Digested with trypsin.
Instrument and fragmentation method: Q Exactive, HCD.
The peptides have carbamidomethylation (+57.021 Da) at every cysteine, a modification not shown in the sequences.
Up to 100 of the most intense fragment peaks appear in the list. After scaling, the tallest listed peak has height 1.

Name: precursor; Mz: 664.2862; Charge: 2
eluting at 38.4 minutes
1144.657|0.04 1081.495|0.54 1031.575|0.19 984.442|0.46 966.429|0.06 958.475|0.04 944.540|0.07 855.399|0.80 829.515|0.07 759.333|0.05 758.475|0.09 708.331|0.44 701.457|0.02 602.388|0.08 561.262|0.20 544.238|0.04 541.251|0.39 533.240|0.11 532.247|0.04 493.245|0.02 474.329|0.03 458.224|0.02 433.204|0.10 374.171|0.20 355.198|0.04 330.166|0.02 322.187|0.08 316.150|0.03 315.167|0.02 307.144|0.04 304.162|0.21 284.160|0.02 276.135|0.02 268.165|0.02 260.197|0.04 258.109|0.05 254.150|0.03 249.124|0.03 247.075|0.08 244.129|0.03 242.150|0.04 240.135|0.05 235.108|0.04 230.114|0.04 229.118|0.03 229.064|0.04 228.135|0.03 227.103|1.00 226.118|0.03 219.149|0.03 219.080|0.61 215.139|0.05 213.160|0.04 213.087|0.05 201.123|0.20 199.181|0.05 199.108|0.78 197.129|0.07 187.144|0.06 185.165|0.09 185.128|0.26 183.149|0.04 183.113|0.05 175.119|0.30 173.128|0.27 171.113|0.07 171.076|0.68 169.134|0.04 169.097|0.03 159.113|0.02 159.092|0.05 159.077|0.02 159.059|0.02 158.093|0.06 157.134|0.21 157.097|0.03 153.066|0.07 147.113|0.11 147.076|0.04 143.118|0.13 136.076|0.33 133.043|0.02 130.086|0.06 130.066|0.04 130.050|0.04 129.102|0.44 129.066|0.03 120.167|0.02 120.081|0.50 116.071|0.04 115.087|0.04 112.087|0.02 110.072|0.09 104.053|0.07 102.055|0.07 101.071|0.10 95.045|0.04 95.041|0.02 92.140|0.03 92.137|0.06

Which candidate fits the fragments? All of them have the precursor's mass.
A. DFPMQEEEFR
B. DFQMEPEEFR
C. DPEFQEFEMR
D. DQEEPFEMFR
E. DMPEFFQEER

Selected: E, DMPEFFQEER.

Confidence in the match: high
Identified fragments: 175.119 is y1 | 304.162 is y2 | 433.204 is y3 | 561.262 is y4 | 708.331 is y5 | 855.399 is y6 | 984.442 is y7 | 1081.495 is y8 | 541.251 is y8++ | 247.075 is b2 | 158.093 is y1-NH3 | 544.238 is y4-NH3 | 966.429 is y7-H2O | 532.247 is y8-H2O++ | 229.064 is b2-H2O | 219.080 is a2 | 374.171 is internal-PEF | 101.071 is imm(Q) | 102.055 is imm(E) | 104.053 is imm(M) | 112.087 is imm(R-NH3) | 120.081 is imm(F)
Likely also present: IAISDAGVGATLLK, 2+, precursor 664.90. Ions: 147.113 is y1 | 185.128 is b2 | 260.197 is y2 | 474.329 is y4 | 602.388 is y6 | 701.457 is y7 | 758.475 is y8 | 829.515 is y9 | 944.540 is y10 | 1031.575 is y11 | 1144.657 is y12